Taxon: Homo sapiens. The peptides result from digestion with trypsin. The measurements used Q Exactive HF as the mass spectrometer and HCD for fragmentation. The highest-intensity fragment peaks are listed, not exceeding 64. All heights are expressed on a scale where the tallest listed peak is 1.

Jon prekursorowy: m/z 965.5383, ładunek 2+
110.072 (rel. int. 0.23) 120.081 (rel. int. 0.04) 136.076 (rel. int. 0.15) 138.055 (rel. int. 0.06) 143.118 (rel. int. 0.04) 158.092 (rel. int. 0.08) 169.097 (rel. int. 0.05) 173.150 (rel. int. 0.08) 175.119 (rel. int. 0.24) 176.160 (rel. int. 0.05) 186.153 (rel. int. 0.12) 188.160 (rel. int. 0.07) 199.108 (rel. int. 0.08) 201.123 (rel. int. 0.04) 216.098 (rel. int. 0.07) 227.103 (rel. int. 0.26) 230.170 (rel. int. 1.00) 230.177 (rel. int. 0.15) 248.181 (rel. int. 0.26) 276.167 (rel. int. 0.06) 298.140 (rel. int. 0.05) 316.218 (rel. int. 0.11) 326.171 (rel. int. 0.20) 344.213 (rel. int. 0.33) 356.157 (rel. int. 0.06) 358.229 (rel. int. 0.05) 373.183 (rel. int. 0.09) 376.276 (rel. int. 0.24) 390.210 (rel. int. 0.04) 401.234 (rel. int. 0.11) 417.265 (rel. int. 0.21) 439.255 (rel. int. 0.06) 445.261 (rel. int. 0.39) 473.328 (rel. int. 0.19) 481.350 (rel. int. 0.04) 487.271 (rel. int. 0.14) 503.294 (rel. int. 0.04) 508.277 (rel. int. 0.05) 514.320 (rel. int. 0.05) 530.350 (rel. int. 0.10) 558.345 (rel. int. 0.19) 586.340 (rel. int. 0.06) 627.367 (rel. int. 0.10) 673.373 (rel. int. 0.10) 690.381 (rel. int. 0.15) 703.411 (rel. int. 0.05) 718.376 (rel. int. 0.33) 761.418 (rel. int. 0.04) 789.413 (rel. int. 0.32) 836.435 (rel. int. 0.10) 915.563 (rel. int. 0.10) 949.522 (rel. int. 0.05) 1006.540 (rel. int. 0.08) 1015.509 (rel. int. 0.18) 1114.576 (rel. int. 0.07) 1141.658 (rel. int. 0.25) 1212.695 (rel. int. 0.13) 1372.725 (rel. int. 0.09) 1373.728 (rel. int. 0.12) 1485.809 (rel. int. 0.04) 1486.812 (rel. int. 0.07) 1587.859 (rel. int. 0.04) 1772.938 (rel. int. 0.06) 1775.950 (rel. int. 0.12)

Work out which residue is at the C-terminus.
Arginine, symbol R.

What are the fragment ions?
- 158.092: y1-NH3
- 169.097: int. AP
- 175.119: y1
- 199.108: int. PE-CO
- 201.123: int. IS
- 216.098: int. NT
- 227.103: int. PE
- 230.170: intact tag
- 276.167: y2
- 298.140: int. APE
- 316.218: a1
- 326.171: int. PEV
- 344.213: b1
- 373.183: y3-NH3
- 390.210: y3
- 417.265: a2
- 439.255: int. PEVI
- 445.261: b2
- 503.294: y4
- 530.350: a3
- 558.345: b3
- 690.381: a4
- 703.411: y6
- 718.376: b4
- 761.418: a5
- 789.413: b5
- 915.563: y8
- 1015.509: b7
- 1114.576: b8
- 1141.658: y10
- 1212.695: y11
- 1372.725: y12
- 1373.728: y12 isotope
- 1485.809: y13
- 1486.812: y13 isotope

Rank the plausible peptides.
[TMT6plex]-NTLC[Carbamidomethyl]APEVISLINTR
Est. probability: 99%
Not ruled out: none found

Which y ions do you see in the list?
y1, y2, y3, y4, y6, y8, y10, y11, y12 and y13.

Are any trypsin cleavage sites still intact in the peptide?
There are none.

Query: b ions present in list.
b1, b2, b3, b4, b5, b7 and b8.